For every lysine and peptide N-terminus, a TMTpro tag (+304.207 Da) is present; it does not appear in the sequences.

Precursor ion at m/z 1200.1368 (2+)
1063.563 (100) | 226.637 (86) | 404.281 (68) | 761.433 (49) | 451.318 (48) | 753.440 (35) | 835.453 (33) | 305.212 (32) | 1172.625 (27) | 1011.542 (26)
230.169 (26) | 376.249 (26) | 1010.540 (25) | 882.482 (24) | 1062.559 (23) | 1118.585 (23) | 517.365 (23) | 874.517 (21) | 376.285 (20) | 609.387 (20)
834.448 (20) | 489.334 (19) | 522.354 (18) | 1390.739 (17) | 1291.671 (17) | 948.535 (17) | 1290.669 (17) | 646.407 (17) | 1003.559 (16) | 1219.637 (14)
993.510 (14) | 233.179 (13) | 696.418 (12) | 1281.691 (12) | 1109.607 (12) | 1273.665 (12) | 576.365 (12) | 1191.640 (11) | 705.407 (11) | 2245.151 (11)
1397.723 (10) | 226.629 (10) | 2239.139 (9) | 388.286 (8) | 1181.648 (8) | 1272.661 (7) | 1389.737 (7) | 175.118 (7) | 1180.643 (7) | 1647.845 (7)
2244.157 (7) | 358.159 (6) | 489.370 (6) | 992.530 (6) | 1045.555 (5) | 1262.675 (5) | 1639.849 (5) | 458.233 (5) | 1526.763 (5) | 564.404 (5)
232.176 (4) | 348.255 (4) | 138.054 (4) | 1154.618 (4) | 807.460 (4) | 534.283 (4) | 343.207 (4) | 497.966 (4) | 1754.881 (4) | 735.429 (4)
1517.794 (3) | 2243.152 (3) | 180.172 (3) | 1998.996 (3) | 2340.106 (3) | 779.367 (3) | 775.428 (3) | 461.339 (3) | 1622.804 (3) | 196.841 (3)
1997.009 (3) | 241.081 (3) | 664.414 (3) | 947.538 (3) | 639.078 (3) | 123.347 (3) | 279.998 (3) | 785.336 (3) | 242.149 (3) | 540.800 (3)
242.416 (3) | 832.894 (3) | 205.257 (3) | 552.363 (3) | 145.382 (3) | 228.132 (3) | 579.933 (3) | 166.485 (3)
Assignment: VIEDLEDTAVQEGSSAK (confidence 99%)
Elemental formula: C90[13C]14H173N21[15N]4O38
Theoretical neutral mass: 2398.2724 Da
Explained intensity: 50%
From protein: Obscurin (Obscn, A2AAJ9)
Location: 3439-3455
Protein's organism: Mus musculus
Residues the ladder does not order: none
Identified fragments:
228.132: internal-VQ
305.212: whole tag
358.159: internal-IED
376.285: a1+
404.281: b1+
451.318: y1+
489.370: a2+
517.365: b2+
522.354: y2+
609.387: y3+
646.407: b3+
696.418: y4+
735.429: y5-H2O+
753.440: y5+
761.433: b4+
874.517: b5+
882.482: y6+
992.530: y7-H2O+
993.510: y7-NH3+
1003.559: b6+
1010.540: y7+
1011.542: y7+ M+1
1109.607: y8+
1118.585: b7+
1180.643: y9+
1181.648: y9+ M+1
1191.640: a8+
1219.637: b8+
1262.675: a9+
1272.661: b9-H2O+
1281.691: y10+
1290.669: b9+
1291.671: b9+ M+1
1389.737: b10+
1517.794: b11+

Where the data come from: The sample was prepared from Mus musculus. The study examines age-related changes in protein solubility (the insoluble proteome) in mouse tibialis anterior muscle. Soluble and insoluble tissue fractions from mice of different ages were labelled with 18-plex TMT, pooled, and fractionated before LC-MS/MS. Tissue fractions run on short SDS gels, in-gel trypsin digestion, 18-plex TMT labelling, pooled, basic pH reverse-phase HPLC fractionation, nano C18 LC-MS/MS (90 min) on Orbitrap Exploris 480, data-dependent HCD. Recorded for this sample: material: tibialis anterior muscle; fraction: 42. Cleavage enzyme: trypsin. The spectra come from Orbitrap Exploris 480, and fragmentation was by HCD.